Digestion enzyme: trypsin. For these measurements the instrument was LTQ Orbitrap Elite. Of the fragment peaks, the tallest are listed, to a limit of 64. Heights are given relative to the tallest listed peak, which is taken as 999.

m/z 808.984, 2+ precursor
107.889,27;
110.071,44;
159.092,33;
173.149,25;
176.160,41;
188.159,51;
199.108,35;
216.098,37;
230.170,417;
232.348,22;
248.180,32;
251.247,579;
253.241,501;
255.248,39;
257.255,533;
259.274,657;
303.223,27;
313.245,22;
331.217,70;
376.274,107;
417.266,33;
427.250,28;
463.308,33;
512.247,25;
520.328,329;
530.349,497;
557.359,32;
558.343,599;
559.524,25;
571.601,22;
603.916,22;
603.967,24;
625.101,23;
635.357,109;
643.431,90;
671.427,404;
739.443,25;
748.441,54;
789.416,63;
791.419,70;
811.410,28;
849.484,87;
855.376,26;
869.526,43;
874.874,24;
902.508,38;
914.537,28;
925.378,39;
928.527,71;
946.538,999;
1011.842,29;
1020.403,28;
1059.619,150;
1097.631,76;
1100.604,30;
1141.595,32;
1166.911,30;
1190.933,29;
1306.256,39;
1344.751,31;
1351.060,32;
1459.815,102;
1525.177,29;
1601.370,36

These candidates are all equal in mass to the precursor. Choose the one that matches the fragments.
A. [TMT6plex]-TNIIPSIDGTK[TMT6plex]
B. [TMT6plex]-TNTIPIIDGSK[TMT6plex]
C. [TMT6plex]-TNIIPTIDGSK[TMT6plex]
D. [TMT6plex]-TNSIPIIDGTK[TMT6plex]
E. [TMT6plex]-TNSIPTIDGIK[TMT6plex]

[TMT6plex]-TNIIPTIDGSK[TMT6plex], candidate C.

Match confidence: 99%
Identified fragments:
y1 376.274
y2 463.308
y3 520.328
y4 635.357
y5 748.441
y6 849.484
y7 946.538
y8 1059.619
b1 331.217
b3 558.343
b4 671.427
b6 869.526
b8 1097.631
y7-H2O 928.527
b2-H2O 427.250
a1 303.223
a2 417.266
a3 530.349
a4 643.431
int. PT 199.108
tag ion 230.170